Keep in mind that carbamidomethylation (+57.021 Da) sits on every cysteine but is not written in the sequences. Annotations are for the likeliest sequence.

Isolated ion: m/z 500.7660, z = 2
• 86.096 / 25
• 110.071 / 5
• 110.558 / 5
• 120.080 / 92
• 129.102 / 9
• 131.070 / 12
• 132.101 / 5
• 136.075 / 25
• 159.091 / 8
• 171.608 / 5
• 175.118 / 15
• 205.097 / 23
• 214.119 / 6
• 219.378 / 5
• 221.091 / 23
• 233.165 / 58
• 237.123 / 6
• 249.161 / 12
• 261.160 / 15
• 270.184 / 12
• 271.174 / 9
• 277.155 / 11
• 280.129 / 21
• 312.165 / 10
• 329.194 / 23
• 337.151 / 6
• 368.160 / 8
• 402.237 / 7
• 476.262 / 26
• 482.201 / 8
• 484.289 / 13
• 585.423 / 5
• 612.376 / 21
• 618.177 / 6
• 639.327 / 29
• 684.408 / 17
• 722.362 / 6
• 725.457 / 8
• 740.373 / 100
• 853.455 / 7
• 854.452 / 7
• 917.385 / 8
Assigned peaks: y1 +R at 175.118, y3 +PG at 329.194, y4 +F at 476.262, y5 +Y at 639.327, y6 +T at 740.373, y7 +L at 853.455, b2 +FL at 261.160, y3-NH3 at 312.165, y6-H2O at 722.362, a2 at 233.165, imm(L/I) at 86.096, imm(F) at 120.080, imm(Y) at 136.075, y7 iso1 at 854.452
Peptide: FLTYFPGR
P(correct): 99%
Elemental formula: C50H69N11O11
Monoisotopic mass: 999.5178 Da
Mass error: -0.4 ppm
Cleavages seen: 6 of 7
Measured neutral mass: 999.517 Da

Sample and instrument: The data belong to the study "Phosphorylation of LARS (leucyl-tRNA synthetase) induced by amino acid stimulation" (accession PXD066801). The sample originates from Homo sapiens. Recorded for this sample: strain: HEK293T; material: cells; genotype: overexpression of FLAG-tagged LARS; extract: anti-FLAG affinity purification, in-gel digest of LARS band. Digestion of the proteins employed trypsin. The measurements were made on Orbitrap Eclipse.